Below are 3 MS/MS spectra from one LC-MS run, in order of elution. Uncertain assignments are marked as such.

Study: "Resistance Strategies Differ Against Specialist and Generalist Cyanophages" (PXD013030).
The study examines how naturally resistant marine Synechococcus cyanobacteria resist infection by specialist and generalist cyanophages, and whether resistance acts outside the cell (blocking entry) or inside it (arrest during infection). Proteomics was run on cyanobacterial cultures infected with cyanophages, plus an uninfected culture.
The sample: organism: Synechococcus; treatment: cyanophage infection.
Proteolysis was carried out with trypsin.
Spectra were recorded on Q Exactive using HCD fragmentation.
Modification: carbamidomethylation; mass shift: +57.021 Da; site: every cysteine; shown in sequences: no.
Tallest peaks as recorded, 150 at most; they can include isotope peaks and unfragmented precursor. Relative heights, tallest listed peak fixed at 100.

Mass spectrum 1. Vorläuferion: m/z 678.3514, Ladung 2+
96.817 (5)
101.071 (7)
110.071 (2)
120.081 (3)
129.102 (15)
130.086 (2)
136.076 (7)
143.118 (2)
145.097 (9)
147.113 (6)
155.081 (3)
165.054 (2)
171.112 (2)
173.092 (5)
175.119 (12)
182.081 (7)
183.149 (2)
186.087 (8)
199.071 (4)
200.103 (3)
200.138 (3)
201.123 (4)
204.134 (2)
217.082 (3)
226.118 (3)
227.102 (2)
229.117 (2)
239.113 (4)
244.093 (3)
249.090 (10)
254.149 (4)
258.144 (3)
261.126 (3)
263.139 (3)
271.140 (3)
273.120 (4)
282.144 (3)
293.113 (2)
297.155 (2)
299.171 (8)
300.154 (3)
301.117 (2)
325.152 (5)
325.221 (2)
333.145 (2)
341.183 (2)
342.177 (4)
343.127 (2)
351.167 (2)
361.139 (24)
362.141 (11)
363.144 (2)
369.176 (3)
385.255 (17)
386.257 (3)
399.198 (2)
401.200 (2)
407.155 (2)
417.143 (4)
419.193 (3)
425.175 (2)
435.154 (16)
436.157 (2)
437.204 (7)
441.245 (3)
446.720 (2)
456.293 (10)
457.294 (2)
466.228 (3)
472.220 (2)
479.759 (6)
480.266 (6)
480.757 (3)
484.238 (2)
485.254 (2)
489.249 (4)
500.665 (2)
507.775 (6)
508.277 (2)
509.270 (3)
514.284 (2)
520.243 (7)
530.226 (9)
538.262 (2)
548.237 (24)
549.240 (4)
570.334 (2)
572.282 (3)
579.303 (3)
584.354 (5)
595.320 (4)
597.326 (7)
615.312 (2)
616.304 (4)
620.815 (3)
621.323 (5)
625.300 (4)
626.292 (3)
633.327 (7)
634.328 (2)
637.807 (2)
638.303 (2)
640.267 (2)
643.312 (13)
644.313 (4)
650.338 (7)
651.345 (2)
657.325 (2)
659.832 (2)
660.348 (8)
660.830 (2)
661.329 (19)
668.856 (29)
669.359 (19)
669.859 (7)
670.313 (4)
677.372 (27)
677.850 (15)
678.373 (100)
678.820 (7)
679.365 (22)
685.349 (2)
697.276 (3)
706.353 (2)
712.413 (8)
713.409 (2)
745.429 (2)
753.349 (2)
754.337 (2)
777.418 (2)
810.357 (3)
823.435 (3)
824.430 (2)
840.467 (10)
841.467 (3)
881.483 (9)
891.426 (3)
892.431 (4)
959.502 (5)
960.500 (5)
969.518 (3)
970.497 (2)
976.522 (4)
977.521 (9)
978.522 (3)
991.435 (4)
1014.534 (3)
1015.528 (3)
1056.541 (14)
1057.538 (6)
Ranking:
* QGISEQQQAPLR via the M+1 peak, 0.75
* Q(+0.98)GISEQQQAPLR, 0.15
The extra dalton could be deamidation or an isotope peak.
Fragment ions, assuming the first:
y1 175.119
y3 385.255
y4 456.293
y5 584.354
y6 712.413
y7 840.467
y8 969.518
y8^2+ 485.254
y9 1056.541
b2 186.087
b3 299.171
b6 643.312
y7-17 823.435
b3-17 282.144
b4-17 369.176
b6-18 625.300
b7-18 753.349
b7-17 754.337
a1 101.071
a6 615.312
parent-18^2+ 668.856
int(GIS) 258.144
int(QAP) 297.155
y3 M+1 386.257
y4 M+1 457.294
b6 M+1 644.313
parent-18^2+ M+1 669.359
parent-18^2+ M+2 669.859
y7 M+1 841.467
y9 M+1 1057.538

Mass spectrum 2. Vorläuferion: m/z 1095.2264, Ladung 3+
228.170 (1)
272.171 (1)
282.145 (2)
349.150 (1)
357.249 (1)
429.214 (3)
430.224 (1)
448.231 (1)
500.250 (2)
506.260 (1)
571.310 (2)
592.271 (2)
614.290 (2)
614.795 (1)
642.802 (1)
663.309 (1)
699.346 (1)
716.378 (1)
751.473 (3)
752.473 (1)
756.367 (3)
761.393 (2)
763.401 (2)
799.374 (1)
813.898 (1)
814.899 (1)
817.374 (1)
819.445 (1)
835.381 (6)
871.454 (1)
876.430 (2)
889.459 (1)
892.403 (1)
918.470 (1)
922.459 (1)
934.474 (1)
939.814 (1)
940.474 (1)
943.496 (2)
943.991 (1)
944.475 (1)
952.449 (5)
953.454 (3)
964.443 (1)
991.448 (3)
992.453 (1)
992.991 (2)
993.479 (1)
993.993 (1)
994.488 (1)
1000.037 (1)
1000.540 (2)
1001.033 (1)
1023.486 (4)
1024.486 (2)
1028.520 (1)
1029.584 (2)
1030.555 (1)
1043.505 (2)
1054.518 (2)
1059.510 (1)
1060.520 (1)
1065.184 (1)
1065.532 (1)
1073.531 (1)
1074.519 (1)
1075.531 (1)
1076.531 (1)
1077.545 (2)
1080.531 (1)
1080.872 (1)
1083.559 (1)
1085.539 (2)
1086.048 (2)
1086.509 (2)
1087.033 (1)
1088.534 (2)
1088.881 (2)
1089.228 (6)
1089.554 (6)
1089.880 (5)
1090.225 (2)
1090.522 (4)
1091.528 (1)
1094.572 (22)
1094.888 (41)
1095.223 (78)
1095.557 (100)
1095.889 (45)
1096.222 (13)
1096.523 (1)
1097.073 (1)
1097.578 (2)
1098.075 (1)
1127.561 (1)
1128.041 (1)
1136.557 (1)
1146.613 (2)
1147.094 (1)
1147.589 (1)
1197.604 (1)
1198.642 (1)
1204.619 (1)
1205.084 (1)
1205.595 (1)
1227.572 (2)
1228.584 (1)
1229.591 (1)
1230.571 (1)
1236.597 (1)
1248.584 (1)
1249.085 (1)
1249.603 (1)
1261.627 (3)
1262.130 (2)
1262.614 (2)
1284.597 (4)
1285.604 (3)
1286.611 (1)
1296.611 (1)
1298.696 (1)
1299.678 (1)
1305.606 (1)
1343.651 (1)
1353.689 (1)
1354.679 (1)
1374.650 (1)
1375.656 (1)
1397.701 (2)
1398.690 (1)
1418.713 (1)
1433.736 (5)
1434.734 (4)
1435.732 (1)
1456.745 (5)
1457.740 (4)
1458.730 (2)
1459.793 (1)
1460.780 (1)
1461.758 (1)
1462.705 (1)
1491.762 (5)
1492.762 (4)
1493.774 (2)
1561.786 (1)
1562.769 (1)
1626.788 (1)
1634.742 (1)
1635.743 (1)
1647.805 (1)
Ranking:
* ITHDRPVPLPGDGSTITQLGHVDDLAEAMAR via the M+1 peak, 0.90
Bonds covered: 13 of 30
Fragment ions:
y4 448.231
y7 761.393
y8 876.430
y9 991.448
y10 1090.522
y11 1227.572
y11^2+ 614.290
y12 1284.597
y12^2+ 642.802
y13 1397.701
y13^2+ 699.346
y15 1626.788
y15^2+ 813.898
y19^2+ 992.991
y22^2+ 1127.561
b7 819.445
b9 1029.584
b12 1298.696
b18^2+ 943.496
b19^2+ 1000.037
b21^2+ 1097.073
b22^2+ 1146.613
b24^2+ 1261.627
b26^2+ 1353.689
y4-18 430.224
b15-18^2+ 763.401
b18-18^2+ 934.474
parent-17^3+ 1089.228
parent^3+ 1094.888
y11^2+ M+1 614.795
b18^2+ M+1 943.991
y9 M+1 992.453
b19^2+ M+1 1000.540
b19^2+ M+2 1001.033
parent-17^3+ M+1 1089.554
parent-17^3+ M+2 1089.880
y10 M+1 1091.528
parent^3+ M+1 1095.223
parent^3+ M+2 1095.557
parent^3+ M+3 1095.889
b21^2+ M+1 1097.578
b21^2+ M+2 1098.075
y11 M+1 1228.584
y11 M+2 1229.591
b24^2+ M+1 1262.130
y12 M+1 1285.604
y12 M+2 1286.611

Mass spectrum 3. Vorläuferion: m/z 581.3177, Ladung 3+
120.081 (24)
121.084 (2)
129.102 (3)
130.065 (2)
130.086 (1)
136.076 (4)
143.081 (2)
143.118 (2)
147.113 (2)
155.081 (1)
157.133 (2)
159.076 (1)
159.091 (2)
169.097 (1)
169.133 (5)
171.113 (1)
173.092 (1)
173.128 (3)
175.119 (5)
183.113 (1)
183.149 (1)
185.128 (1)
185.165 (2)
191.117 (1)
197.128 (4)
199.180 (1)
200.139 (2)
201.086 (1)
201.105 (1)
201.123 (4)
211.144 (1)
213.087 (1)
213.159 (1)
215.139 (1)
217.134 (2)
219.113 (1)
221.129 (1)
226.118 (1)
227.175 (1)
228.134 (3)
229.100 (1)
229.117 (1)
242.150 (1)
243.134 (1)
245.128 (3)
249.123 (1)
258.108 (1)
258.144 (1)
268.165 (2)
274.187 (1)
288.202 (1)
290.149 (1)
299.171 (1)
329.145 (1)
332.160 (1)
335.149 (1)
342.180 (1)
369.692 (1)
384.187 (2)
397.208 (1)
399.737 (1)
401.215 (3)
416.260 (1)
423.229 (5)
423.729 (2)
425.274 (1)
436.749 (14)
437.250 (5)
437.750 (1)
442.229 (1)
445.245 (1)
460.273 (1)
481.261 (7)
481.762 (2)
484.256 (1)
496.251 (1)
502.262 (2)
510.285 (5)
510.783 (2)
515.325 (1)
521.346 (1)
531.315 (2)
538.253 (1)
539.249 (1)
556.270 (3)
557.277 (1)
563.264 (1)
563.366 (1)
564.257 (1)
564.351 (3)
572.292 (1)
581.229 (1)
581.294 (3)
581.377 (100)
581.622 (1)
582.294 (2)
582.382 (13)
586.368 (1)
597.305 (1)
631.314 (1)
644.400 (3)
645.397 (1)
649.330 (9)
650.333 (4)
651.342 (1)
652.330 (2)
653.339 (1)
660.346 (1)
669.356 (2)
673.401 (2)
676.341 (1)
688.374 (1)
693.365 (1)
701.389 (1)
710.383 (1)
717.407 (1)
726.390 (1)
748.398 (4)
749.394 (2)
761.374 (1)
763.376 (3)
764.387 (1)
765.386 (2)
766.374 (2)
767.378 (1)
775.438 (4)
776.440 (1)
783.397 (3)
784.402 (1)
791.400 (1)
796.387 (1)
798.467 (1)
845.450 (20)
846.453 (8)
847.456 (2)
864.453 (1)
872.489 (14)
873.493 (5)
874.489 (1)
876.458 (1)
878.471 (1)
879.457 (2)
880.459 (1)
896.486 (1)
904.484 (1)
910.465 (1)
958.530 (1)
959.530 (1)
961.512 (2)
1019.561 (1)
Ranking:
* QEALNLNLPVFTPER via the M+1 peak, 0.99
Bonds covered: 12 of 14
Fragment ions:
y1 175.119
y3 401.215
y4 502.262
y5 649.330
y6 748.398
y7 845.450
y7^2+ 423.229
y8 958.530
b2 258.108
b3 329.145
b4 442.229
b5 556.270
b6 669.356
b7 783.397
b8 896.486
y3-17 384.187
y4-18 484.256
y5-18 631.314
b5-17 539.249
b6-17 652.330
b7-18 765.386
b7-17 766.374
b8-18 878.471
b8-17 879.457
int(ALN) 299.171
int(PVFT) 445.245
F immonium 120.081
F immonium M+1 121.084
y7^2+ M+1 423.729
b5 M+1 557.277
y5 M+1 650.333
y5 M+2 651.342
b6-17 M+1 653.339
b7-17 M+1 767.378
b7 M+1 784.402
y7 M+1 846.453
y7 M+2 847.456
b8-17 M+1 880.459
y8 M+1 959.530